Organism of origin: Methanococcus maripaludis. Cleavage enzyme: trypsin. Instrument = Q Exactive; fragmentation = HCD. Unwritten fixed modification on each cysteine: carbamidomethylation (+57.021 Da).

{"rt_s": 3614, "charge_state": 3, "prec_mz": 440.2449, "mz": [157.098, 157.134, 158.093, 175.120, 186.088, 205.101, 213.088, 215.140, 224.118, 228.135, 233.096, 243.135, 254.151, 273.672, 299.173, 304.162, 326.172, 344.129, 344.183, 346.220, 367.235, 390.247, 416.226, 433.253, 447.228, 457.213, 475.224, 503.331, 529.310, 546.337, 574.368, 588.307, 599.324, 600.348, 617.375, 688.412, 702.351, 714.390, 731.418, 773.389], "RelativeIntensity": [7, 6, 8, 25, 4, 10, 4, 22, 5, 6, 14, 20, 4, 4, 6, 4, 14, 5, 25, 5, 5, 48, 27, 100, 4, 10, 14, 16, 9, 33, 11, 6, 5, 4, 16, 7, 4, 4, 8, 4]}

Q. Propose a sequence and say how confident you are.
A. LETMINAISK[+43.0058]R
Reliability: fairly confident

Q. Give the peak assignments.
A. y1 = 175.12 | y2 = 346.22 | y3 = 433.25 | y4 = 546.34 | y4++ = 273.67 | y5 = 617.38 | y6 = 731.42 | b2 = 243.14 | b3 = 344.18 | b4 = 475.22 | b5 = 588.31 | b6 = 702.35 | b7 = 773.39 | y1-NH3 = 158.09 | y3-NH3 = 416.23 | y4-NH3 = 529.31 | y5-NH3 = 600.35 | y6-NH3 = 714.39 | b3-H2O = 326.17 | b4-H2O = 457.21 | a2 = 215.14 | a4 = 447.23 | NA internal = 186.09 | TM-CO internal = 205.10 | IN internal = 228.14 | TM internal = 233.10 | INA internal = 299.17

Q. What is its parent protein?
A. ABC transporter ATP-binding protein (yurY, A0A2L1CCE6), residues 95 to 105; it is shared, with other genes numbering 1.

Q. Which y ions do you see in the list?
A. y1, y2, y3, y4, y5 and y6.